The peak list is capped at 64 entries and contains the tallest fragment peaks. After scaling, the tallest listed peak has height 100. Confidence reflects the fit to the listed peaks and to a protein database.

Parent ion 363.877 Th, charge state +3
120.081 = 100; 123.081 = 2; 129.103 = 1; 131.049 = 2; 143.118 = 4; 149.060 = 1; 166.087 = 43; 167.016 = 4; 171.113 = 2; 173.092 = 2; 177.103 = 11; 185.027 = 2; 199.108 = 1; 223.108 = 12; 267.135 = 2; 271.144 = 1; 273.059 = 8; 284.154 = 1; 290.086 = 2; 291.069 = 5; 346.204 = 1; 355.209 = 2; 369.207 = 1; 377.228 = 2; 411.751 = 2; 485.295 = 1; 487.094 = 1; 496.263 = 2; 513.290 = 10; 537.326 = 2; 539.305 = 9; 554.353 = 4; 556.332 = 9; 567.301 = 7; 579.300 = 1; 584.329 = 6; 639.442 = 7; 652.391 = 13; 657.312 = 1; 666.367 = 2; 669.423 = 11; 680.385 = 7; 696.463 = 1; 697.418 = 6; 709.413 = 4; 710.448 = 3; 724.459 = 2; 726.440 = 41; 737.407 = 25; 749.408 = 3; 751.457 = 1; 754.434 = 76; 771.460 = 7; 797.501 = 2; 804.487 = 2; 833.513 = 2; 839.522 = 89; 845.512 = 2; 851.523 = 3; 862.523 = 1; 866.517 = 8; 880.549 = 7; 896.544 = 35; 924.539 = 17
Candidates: {"AERRALGIGF": "99%"}
Modified residues: none | Monoisotopic mass: 1088.6091 Da | Cleavages seen: 6 of 9 | From protein: Anthrax toxin receptor 1 (ANTXR1, Q9H6X2) | Organism: Homo sapiens
Assigned peaks: 120.081: F immonium; 143.118: int LG-28; 166.087: y(1); 171.113: int LG; 173.092: a(2); 223.108: y(2); 284.154: b(5)-17(2+); 369.207: b(7)-17(2+); 485.295: a(4); 496.263: b(4)-17; 513.290: b(4); 556.332: a(5); 567.301: b(5)-17; 584.329: b(5); 680.385: b(6)-17; 697.418: b(6); 726.440: a(7); 737.407: b(7)-17; 754.434: b(7); 896.544: a(9); 924.539: b(9)

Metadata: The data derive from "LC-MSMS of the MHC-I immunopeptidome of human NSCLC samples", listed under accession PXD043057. The origin of the sample is Homo sapiens. Sample conditions: material: lung tumor tissue; clinical group: non-small cell lung carcinoma; extract: MHC class I immunoprecipitation (W6/32), eluted peptides. The experiment did not involve protease digestion of the sample. Note that the instrument was orbitrap.